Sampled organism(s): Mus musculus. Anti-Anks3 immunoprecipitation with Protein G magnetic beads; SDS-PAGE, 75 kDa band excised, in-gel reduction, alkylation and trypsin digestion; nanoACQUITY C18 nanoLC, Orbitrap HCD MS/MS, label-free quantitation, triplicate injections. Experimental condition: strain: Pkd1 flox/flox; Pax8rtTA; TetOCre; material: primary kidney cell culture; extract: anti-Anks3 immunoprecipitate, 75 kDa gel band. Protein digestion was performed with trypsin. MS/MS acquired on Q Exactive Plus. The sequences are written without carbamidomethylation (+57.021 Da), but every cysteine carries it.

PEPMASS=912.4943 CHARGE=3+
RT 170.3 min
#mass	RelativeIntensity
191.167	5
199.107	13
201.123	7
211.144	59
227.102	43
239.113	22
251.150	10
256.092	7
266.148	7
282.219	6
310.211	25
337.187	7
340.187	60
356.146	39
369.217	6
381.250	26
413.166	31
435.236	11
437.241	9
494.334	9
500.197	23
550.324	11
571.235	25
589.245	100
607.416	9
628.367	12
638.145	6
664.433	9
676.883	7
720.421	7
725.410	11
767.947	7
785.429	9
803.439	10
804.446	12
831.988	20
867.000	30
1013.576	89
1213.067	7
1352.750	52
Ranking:
- THPVPIGTPIPLEPLVALLGMPEEGSA (90%)
PTMs: none | Elemental formula: C125H203N29O37S | Monoisotopic mass: 2734.4615 Da | Precursor error: -0.2 ppm | Explained intensity: 84% | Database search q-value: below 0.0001 | Protein's organism: Mus musculus | Observed mass: 2734.461 Da | Stretches of unproven order: T1-H2, P3-V4, P5-T8, P9-I10, P11-E13, L15-A17, L18-M21, P22-A27
Labelled peaks: [(589.245, "y6+"), (1013.576, "b10+"), (340.187, "internal PLE"), (211.144, "internal PI"), (1352.750, "b13+"), (227.102, "internal EP"), (356.146, "internal PEE"), (413.166, "internal PEEG"), (867.000, "b17++"), (381.250, "internal PLVA"), (310.211, "internal VPI"), (571.235, "y6-H2O+"), (500.197, "internal PEEGS"), (239.113, "b2+"), (199.107, "internal TP"), (435.236, "b4+"), (550.324, "internal PIPLE"), (725.410, "b14++"), (803.439, "b8+"), (785.429, "b8-H2O+"), (437.241, "internal PLEP"), (607.416, "internal PLVALL"), (494.334, "internal PLVAL"), (676.883, "b13++")]